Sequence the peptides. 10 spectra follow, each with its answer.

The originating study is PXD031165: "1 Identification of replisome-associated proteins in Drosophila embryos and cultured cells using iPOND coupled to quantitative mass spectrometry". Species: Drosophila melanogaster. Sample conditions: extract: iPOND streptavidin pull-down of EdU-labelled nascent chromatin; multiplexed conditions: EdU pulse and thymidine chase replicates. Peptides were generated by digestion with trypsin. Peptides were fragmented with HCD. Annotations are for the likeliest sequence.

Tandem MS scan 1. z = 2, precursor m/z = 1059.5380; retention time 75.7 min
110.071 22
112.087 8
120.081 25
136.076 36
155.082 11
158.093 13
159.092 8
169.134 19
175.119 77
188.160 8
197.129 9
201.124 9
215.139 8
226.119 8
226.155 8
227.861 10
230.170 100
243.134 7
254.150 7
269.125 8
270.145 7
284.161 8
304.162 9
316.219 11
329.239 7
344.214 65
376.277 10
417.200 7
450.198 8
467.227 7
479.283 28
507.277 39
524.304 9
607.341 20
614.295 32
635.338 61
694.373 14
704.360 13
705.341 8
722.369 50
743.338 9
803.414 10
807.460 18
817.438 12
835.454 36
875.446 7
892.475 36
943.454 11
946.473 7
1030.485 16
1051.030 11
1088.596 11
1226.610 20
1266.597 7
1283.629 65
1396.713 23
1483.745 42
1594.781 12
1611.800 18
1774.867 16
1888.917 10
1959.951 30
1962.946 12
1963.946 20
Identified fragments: immonium R-NH3 112.087, immonium F 120.081, immonium Y 136.076, internal GP 155.082, y(1)-NH3 158.093, internal PV-CO 169.134, y(1) 175.119, internal PV 197.129, internal SI 201.124, internal LE-CO 215.139, cleaved tag 230.170, internal LE 243.134, internal GPV 254.150, internal PVS 284.161, y(2) 304.162, a(1) 316.219, b(1) 344.214, internal SSLE 417.200, y(3)-NH3 450.198, y(3) 467.227, a(2) 479.283, b(2) 507.277, a(3) 607.341, y(4) 614.295, b(3) 635.338, a(4) 694.373, b(4)-H2O 704.360, b(4)-NH3 705.341, b(4) 722.369, y(5) 743.338, a(5) 807.460, b(5)-H2O 817.438, b(5) 835.454, b(6)-NH3 875.446, b(6) 892.475, y(7) 943.454, y(8) 1030.485, precursor-NH3++ 1051.030, b(8) 1088.596, y(10) 1226.610, y(11)-NH3 1266.597, y(11) 1283.629, y(12) 1396.713, y(13) 1483.745, y(14)-NH3 1594.781, y(14) 1611.800, y(15) 1774.867
Best match: (+229.16)-NYQSIGPVSSLEFYER, 99%

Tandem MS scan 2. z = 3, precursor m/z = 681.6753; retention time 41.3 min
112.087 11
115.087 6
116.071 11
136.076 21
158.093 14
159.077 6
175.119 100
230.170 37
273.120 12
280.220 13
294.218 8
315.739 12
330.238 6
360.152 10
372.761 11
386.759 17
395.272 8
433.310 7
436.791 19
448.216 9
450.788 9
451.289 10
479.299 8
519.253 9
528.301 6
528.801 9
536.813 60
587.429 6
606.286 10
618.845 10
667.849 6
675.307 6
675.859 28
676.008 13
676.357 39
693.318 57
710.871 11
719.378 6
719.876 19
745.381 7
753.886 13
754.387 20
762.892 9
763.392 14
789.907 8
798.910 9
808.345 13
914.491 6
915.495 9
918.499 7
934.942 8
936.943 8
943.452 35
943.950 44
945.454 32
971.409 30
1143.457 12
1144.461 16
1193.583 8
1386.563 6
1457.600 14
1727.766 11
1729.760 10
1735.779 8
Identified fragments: immonium R-NH3 112.087, immonium Y 136.076, y(1)-NH3 158.093, internal SA 159.077, y(1) 175.119, cleaved tag 230.170, y(2)-NH3 273.120, b(1)++ 294.218, y(3)-NH3 360.152, b(3)++ 386.759, y(4) 448.216, b(4)++ 450.788, b(4)++ 13C 451.289, b(5)++ 479.299, y(5) 519.253, b(6)-NH3++ 528.301, b(6)++ 536.813, b(1) 587.429, y(6) 606.286, y(7)-H2O 675.307, b(8)++ 675.859, precursor-NH3+++ 676.008, b(8)++ 13C 676.357, y(7) 693.318, b(9)++ 719.378, b(10)-H2O++ 753.886, b(10)-H2O++ 13C 754.387, b(10)++ 762.892, b(10)++ 13C 763.392, y(8) 808.345, y(9) 971.409, y(11) 1143.457, y(11) 13C 1144.461
Best match: (+229.16)-K(+229.16)ANQGDYDSSAASDR, 99%

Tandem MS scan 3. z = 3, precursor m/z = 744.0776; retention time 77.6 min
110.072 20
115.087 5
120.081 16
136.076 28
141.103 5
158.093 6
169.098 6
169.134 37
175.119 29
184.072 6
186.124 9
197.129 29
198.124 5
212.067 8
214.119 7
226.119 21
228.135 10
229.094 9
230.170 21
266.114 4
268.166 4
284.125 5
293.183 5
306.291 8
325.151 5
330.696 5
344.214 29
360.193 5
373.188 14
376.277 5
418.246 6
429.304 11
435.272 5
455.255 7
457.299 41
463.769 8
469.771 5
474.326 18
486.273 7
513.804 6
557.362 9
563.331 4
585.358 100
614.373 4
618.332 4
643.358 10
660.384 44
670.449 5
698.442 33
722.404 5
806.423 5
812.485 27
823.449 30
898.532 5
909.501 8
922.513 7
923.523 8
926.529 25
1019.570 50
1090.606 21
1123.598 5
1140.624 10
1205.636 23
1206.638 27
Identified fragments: immonium F 120.081, immonium Y 136.076, internal AP-CO 141.103, y(1)-NH3 158.093, internal AP 169.098, internal PV-CO 169.134, y(1) 175.119, internal NV-CO 186.124, internal PV 197.129, internal PQ-CO 198.124, internal NV 214.119, internal PQ 226.119, internal LN 228.135, internal NN 229.094, cleaved tag 230.170, internal APV 268.166, internal DAP 284.125, y(5)++ 330.696, b(1) 344.214, internal PVY 360.193, internal PQF 373.188, y(3)-NH3 418.246, a(2) 429.304, y(3) 435.272, b(2) 457.299, internal PQFL 486.273, a(3) 557.362, y(4) 563.331, b(3) 585.358, y(5)-NH3 643.358, y(5) 660.384, a(4) 670.449, b(4) 698.442, y(6)-NH3 806.423, b(5) 812.485, y(6) 823.449, a(6) 898.532, b(6)-NH3 909.501, y(7) 922.513, y(7) 13C 923.523, b(6) 926.529, y(8) 1019.570, y(9) 1090.606, b(8)-NH3 1123.598, b(8) 1140.624, y(10) 1205.636, y(10) 13C 1206.638
Best match: (+229.16)-NLQLNNVDAPVYPQFLR, 99%

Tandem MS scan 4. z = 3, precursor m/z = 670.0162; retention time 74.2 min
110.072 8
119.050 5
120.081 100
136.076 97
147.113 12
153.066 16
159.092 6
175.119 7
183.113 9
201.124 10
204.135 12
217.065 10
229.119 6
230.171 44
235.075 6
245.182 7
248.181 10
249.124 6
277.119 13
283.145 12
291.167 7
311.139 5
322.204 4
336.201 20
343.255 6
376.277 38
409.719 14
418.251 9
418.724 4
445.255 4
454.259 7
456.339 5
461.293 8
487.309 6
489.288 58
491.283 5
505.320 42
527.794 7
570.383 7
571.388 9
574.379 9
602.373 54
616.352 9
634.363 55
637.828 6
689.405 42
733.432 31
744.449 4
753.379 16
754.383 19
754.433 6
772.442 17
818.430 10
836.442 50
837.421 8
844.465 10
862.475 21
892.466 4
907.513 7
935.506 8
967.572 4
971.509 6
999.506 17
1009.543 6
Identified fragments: immonium F 120.081, immonium Y 136.076, internal IS-H2O 183.113, internal IS 201.124, internal SM(+15.99)-H2O 217.065, internal EV 229.119, cleaved tag 230.171, internal SM(+15.99) 235.075, internal FE-CO 249.124, internal FE 277.119, internal YF-CO 283.145, internal YF 311.139, y(1) 376.277, b(2) 418.251, a(3) 461.293, y(2)-H2O 487.309, b(3) 489.288, y(2) 505.320, a(4) 574.379, b(4) 602.373, y(3)-H2O 616.352, y(3) 634.363, b(5) 689.405, y(4) 733.432, b(6)-CH4SO 772.442, b(6)-H2O 818.430, b(6) 836.442, y(12)-H2O++ 837.421, y(5)-H2O 844.465, y(5) 862.475, b(7)-CH4SO 935.506, a(7) 971.509, b(7) 999.506, y(6) 1009.543
Best match: (+229.16)-STAISM(+15.99)YFEVEEK(+229.16), 99%

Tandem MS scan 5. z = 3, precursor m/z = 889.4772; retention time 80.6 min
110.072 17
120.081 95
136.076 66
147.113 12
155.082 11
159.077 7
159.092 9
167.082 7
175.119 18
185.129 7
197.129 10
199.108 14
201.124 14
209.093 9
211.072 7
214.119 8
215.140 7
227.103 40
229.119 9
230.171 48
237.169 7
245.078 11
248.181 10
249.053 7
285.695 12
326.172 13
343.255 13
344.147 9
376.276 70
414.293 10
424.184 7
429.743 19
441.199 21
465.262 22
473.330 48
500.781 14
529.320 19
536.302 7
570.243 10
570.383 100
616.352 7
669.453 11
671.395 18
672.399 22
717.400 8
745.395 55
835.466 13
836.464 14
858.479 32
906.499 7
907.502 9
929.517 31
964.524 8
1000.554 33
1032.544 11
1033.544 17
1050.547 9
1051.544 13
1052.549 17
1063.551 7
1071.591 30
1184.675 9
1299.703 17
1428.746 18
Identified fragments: internal IA 185.129, internal VP 197.129, internal EP-CO 199.108, internal LD-CO 201.124, internal EP-H2O 209.093, internal AAA 214.119, internal EP 227.103, internal LD 229.119, cleaved tag 230.171, y(2)++ 237.169, internal DE 245.078, y(3)++ 285.695, internal PEV 326.172, b(1) 343.255, internal EVD 344.147, y(1) 376.276, b(2) 414.293, internal PEVD 441.199, y(2) 473.330, b(3) 529.320, internal PEVDE 570.243, y(3) 570.383, b(4) 616.352, y(4) 669.453, a(5) 717.400, b(5) 745.395, b(6) 858.479, b(7) 929.517, b(8) 1000.554, b(9) 1071.591, b(10) 1184.675, b(11) 1299.703, b(12) 1428.746
Best match: (+229.16)-LADSEIAAALDEPEVDEVPPK(+229.16), 99%

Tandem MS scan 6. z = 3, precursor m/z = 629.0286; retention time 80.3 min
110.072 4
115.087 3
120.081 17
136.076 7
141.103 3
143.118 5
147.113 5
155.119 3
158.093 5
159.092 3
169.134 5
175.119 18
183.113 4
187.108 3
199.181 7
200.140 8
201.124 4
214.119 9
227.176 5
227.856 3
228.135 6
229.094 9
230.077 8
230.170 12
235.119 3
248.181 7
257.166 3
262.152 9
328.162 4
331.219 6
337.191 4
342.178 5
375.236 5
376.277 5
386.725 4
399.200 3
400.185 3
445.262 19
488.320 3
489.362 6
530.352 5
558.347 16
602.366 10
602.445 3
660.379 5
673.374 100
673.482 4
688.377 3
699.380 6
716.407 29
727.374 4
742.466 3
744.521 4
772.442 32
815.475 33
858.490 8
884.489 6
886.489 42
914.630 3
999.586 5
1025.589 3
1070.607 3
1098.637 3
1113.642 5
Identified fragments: y(1)-NH3 158.093, y(1) 175.119, internal LS-H2O 183.113, internal LL-CO 199.181, internal NL-CO 200.140, internal LS 201.124, internal VN 214.119, internal LL 227.176, internal NL 228.135, internal NN 229.094, cleaved tag 230.170, y(2) 262.152, internal VNN 328.162, b(1) 331.219, internal NNL 342.178, y(3) 375.236, internal AVNN 399.200, b(2) 445.262, y(4) 488.320, a(3) 530.352, b(3) 558.347, y(5) 602.366, b(4) 673.374, y(6)-NH3 699.380, y(6) 716.407, b(5) 772.442, y(7) 815.475, a(6) 858.490, b(6) 886.489, b(8) 1070.607, y(10) 1113.642
Best match: (+229.16)-TNLDVNLAVNNLLSR, 99%

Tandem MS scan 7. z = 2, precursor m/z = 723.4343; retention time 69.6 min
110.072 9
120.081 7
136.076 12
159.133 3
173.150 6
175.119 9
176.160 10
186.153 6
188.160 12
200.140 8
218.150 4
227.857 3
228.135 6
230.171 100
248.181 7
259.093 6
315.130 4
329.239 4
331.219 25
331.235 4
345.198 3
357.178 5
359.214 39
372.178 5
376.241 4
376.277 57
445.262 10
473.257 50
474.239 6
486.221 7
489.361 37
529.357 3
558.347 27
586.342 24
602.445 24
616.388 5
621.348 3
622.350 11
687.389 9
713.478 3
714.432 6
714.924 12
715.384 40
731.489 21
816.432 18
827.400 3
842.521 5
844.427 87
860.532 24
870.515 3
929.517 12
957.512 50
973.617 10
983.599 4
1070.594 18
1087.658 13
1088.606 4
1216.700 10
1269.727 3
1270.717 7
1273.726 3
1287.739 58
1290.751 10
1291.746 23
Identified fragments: internal NI-CO 200.140, internal NI 228.135, cleaved tag 230.171, internal EE 259.093, a(1) 331.219, internal NIE 357.178, b(1) 359.214, internal IEE 372.178, y(1) 376.277, a(2) 445.262, b(2) 473.257, internal NIEE 486.221, y(2) 489.361, a(3) 558.347, b(3) 586.342, y(3) 602.445, a(4) 687.389, y(4)-H2O 713.478, precursor-H2O++ 714.432, precursor-NH3++ 714.924, b(4) 715.384, y(4) 731.489, a(5) 816.432, b(5)-NH3 827.400, y(5)-H2O 842.521, b(5) 844.427, y(5) 860.532, a(6) 929.517, b(6) 957.512, y(6) 973.617, b(7) 1070.594, y(7) 1087.658
Best match: (+229.16)-ENIEEIIK(+229.16), 99%

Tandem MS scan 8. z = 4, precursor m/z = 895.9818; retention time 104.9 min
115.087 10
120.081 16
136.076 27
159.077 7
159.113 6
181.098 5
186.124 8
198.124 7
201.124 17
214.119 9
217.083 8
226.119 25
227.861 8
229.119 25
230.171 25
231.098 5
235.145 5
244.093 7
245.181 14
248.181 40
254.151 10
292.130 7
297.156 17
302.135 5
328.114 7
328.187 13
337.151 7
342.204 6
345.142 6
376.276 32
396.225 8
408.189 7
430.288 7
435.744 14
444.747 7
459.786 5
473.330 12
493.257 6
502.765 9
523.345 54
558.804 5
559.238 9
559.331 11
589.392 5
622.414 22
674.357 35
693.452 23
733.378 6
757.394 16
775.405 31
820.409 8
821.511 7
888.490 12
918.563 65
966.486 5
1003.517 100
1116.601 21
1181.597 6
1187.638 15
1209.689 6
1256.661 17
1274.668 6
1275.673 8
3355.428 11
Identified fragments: immonium F 120.081, immonium Y 136.076, internal AS 159.077, internal NV-CO 186.124, internal QP-CO 198.124, internal LD-CO 201.124, internal NV 214.119, internal DT 217.083, internal QP 226.119, internal LD 229.119, cleaved tag 230.171, internal TE 231.098, internal EN 244.093, internal YQ 292.130, internal PQA 297.156, internal SVD 302.135, internal VID 328.187, internal LDL 342.204, internal TEN 345.142, y(1) 376.276, internal PQAV 396.225, b(2) 430.288, y(6)++ 459.786, y(2) 523.345, b(3) 559.331, y(3) 622.414, b(4) 674.357, y(4) 693.452, b(5)-H2O 757.394, b(5) 775.405, y(5) 821.511, b(6) 888.490, y(6) 918.563, b(7) 1003.517, b(8) 1116.601, b(9) 1187.638, y(8) 1209.689, b(10)-H2O 1256.661, b(10) 1274.668, b(10) 13C 1275.673
Best match: (+229.16)-SLEDTLDLASVDTENVIDIVYQPQAVFK(+229.16), 99%

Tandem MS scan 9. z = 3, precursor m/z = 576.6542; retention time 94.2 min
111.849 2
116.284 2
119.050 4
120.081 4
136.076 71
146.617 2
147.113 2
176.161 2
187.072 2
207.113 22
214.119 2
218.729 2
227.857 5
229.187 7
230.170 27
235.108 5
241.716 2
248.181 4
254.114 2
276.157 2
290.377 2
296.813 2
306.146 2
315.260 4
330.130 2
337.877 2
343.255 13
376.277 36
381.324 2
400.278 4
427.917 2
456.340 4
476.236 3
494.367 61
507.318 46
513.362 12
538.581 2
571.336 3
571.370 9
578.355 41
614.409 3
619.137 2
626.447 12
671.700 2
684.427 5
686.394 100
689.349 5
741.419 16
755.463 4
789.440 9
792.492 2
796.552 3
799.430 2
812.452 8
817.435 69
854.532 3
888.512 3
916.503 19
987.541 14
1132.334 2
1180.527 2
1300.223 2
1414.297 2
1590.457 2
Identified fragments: immonium Y 136.076, internal AY-CO 207.113, cleaved tag 230.170, internal AY 235.108, internal AYA 306.146, a(1) 315.260, b(1) 343.255, y(1) 376.277, b(2) 456.340, y(2) 507.318, b(3) 571.370, y(3) 578.355, b(4) 686.394, y(4) 741.419, a(5) 789.440, b(5)-H2O 799.430, y(5) 812.452, b(5) 817.435, a(6) 888.512, b(6) 916.503, b(7) 987.541
Best match: (+229.16)-LIDDMVAYAMK(+229.16), 99%

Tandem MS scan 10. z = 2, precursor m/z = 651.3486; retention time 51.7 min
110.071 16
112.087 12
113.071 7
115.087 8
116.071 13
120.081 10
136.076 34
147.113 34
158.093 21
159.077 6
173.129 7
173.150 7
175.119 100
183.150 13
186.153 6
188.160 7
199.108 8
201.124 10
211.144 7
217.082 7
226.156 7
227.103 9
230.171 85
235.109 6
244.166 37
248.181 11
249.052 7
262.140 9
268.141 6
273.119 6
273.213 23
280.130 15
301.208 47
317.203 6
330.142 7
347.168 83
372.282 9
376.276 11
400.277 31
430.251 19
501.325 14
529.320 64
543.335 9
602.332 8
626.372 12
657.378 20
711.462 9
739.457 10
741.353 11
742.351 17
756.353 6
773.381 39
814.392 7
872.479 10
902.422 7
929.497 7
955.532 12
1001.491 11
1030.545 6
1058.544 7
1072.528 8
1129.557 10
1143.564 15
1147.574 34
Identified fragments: immonium R-NH3 112.087, y(1)-NH3 158.093, y(1) 175.119, internal PI-CO 183.150, internal EP-CO 199.108, internal PI 211.144, internal TD 217.082, internal EP 227.103, cleaved tag 230.171, y(2)-NH3 273.119, a(1) 273.213, b(1) 301.208, y(3)-NH3 330.142, y(3) 347.168, a(2) 372.282, b(2) 400.277, a(3) 501.325, b(3) 529.320, b(4) 626.372, a(5) 711.462, b(5) 739.457, y(7)-NH3 756.353, y(7) 773.381, y(8) 902.422, b(7) 955.532, y(9) 1001.491
Best match: (+229.16)-AVEPITDGDR, 99%